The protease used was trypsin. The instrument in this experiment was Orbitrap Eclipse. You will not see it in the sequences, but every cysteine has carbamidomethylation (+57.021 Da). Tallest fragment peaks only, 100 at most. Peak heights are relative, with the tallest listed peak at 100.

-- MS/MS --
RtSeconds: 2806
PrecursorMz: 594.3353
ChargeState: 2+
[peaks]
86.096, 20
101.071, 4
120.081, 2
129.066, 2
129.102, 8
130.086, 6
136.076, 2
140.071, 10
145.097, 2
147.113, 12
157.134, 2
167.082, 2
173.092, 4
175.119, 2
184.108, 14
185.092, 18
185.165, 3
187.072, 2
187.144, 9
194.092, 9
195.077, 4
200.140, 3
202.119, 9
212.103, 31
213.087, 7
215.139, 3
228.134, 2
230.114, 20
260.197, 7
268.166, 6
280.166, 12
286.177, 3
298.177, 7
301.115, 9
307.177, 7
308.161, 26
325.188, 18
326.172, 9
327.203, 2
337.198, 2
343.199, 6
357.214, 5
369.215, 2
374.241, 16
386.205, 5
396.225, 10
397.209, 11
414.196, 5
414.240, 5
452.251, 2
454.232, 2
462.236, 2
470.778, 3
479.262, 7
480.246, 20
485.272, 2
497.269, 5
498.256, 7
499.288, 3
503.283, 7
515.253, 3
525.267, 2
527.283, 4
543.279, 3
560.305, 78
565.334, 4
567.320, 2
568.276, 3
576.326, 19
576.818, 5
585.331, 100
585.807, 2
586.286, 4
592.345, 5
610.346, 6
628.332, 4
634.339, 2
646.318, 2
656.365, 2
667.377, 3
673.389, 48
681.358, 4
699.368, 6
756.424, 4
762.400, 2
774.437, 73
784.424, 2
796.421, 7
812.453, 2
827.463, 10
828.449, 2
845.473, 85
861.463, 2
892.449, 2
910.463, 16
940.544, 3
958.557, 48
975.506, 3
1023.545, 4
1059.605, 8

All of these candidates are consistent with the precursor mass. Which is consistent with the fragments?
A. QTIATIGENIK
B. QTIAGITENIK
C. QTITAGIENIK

Option: A; peptide: QTIATIGENIK.

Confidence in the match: firm, 99%
What each peak is: 86.096 is imm. L/I, 101.071 is a1, 129.102 is y1-H2O, 130.086 is y1-NH3, 145.097 is internal AT-CO, 147.113 is y1, 173.092 is internal AT, 187.072 is internal GE, 187.144 is internal TI-CO, 200.140 is internal NI-CO, 202.119 is a2, 212.103 is b2-H2O, 213.087 is b2-NH3, 215.139 is internal TI, 228.134 is internal NI, 230.114 is b2, 260.197 is y2, 268.166 is internal TIA-H2O, 286.177 is internal TIA, 301.115 is internal GEN, 325.188 is b3-H2O, 326.172 is b3-NH3, 337.198 is y6²⁺, 343.199 is b3, 357.214 is y3-NH3, 374.241 is y3, 396.225 is b4-H2O, 397.209 is b4-NH3, 414.196 is internal IGEN, 414.240 is b4, 470.778 is y9-H2O²⁺, 485.272 is y4-H2O, 497.269 is b5-H2O, 498.256 is b5-NH3, 503.283 is y4, 543.279 is y5-NH3, 560.305 is y5, 585.331 is precursor-H2O²⁺, 656.365 is y6-NH3, 667.377 is b7-H2O, 673.389 is y6, 756.424 is y7-H2O, 774.437 is y7, 796.421 is b8-H2O, 827.463 is y8-H2O, 828.449 is y8-NH3, 845.473 is y8, 910.463 is b9-H2O, 940.544 is y9-H2O, 958.557 is y9, 1023.545 is b10-H2O, 1059.605 is y10